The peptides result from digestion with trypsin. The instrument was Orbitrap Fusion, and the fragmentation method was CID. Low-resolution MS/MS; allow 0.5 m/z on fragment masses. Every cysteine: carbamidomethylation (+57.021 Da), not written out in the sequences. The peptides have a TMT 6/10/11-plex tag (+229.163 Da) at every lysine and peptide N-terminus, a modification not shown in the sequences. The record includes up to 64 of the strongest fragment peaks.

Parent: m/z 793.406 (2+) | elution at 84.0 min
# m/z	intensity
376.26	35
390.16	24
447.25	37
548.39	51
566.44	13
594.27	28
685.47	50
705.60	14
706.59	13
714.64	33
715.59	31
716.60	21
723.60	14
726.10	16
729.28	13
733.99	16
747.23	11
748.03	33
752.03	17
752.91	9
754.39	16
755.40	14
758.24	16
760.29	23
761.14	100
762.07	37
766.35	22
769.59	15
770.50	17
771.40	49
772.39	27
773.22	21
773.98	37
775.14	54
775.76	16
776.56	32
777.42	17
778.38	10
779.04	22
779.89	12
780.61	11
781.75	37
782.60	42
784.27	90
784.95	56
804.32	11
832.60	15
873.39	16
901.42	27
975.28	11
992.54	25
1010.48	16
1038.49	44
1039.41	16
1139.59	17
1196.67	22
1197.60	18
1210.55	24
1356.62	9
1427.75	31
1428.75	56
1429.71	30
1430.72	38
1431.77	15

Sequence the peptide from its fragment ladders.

The precursor is at m/z 793.406, its charge is 2+, and its neutral mass is 1584.797 Da.

In the y series, reading runs from the C-terminus and begins at water plus a proton (19.018):
y1 376.26: +357.24 = K(+229.16)
y3 548.39: +172.13 = perhaps A + T, or D + G (order unknown)
y4 685.47: +137.08 = H
y5 832.60: +147.13 = F
y6 992.54: +159.94 = C(+57.02)
y7 1139.59: +147.05 = F
y8 1196.67: +57.08 = G
What remains between the final y ion and the whole peptide (MH+)? 389.13 = C(+57.02) with the terminal +229.16

We read the b series from the N-terminus, starting from a proton (1.007):
b1 390.16: +389.15 = C(+57.02) with the terminal +229.16
b3 594.27: +204.11 = perhaps F + G, or G + M(+15.99) (order unknown)
b4 754.39: +160.12 = C(+57.02)
b5 901.42: +147.03 = F
b6 1038.49: +137.07 = H
b8 1210.55: +172.06 = perhaps A + T, or D + G (order unknown)
Subtracting water and the last b ion from MH+: 357.24 = K(+229.16)

Putting the steps together: CGFCFH[172.06]K. This is not a full sequence.

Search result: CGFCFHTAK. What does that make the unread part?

Gap 172.06 -> TA (172.085)
Calculated mass 1584.795 Da; observed 1584.797 Da.

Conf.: 0.99
Ions assigned:
m/z 784.27: prec-H2O^2
m/z 548.39: y3
m/z 685.47: y4
m/z 1038.49: b6
m/z 447.25: b2 or y2
m/z 376.26: y1
m/z 594.27: b3
m/z 901.42: b5
m/z 992.54: y6
m/z 1210.55: b8
m/z 390.16: b1
m/z 1196.67: y8
m/z 1197.60: y8+i
m/z 1139.59: y7
m/z 754.39: b4
m/z 1010.48: a6
m/z 873.39: a5
m/z 1039.41: b6+i
m/z 832.60: y5
m/z 566.44: a3